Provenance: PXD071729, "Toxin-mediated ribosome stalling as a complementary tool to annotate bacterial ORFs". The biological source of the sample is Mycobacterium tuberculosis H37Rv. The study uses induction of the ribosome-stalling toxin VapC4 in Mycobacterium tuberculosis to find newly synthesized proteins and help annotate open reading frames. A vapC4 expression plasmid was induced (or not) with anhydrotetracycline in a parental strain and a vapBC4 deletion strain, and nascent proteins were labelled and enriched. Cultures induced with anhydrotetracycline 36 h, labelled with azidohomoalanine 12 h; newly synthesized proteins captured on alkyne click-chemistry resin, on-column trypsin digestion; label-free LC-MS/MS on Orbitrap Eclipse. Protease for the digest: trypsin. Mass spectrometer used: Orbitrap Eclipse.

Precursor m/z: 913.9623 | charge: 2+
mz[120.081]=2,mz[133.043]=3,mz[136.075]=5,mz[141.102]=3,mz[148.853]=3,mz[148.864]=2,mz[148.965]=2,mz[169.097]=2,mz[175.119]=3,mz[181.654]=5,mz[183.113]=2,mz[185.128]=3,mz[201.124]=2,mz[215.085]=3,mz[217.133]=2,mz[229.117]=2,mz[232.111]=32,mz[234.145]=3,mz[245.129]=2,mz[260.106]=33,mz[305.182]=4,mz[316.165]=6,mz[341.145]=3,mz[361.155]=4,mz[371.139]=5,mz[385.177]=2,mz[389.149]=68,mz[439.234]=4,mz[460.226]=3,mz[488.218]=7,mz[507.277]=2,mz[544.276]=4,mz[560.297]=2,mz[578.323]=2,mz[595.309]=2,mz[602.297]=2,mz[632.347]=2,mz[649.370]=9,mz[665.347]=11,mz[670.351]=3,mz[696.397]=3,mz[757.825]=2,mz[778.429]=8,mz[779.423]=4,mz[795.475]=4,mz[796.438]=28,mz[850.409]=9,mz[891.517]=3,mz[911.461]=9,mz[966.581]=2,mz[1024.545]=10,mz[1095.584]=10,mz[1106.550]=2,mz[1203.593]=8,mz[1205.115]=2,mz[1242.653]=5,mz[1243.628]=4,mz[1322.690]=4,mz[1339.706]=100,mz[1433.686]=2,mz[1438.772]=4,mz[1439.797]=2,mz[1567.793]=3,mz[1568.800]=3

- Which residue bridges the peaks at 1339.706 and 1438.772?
  A residue mass of 99.068, that of valine (V), matches the observed gap of 99.066.

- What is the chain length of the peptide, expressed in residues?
  Number of residues: 15.

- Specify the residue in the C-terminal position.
  Arginine (R).

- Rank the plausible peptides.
  C[Carbamidomethyl]VEVPFAIDFPLTYR
Est. probability: 99%

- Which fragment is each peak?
  120.081 F immonium, 133.043 a(1), 136.075 Y immonium, 175.119 y(1), 201.124 int(VE-CO), 217.133 int(PF-CO), 229.117 int(VE), 232.111 a(2), 245.129 int(PF), 260.106 b(2), 316.165 int(PFA), 361.155 a(3), 371.139 b(3)-H2O, 389.149 b(3), 439.234 y(3), 460.226 a(4), 488.218 b(4), 544.276 int(PFAID), 632.347 y(5)-NH3, 649.370 y(5), 670.351 y(11)^2+, 778.429 y(6)-H2O, 796.438 y(6), 911.461 y(7), 1024.545 y(8), 1095.584 y(9), 1242.653 y(10), 1322.690 y(11)-NH3, 1339.706 y(11), 1438.772 y(12)
Further peaks fit a co-eluting peptide: LALQAAGAVVAYLDDDNM[Oxidation]LLSATTASK, 3+, precursor 913.47. Ions: 185.128 b(2), 234.145 y(2), 305.182 y(3), 507.277 y(5), 665.347 y(7), 795.475 b(9), 891.517 y(9)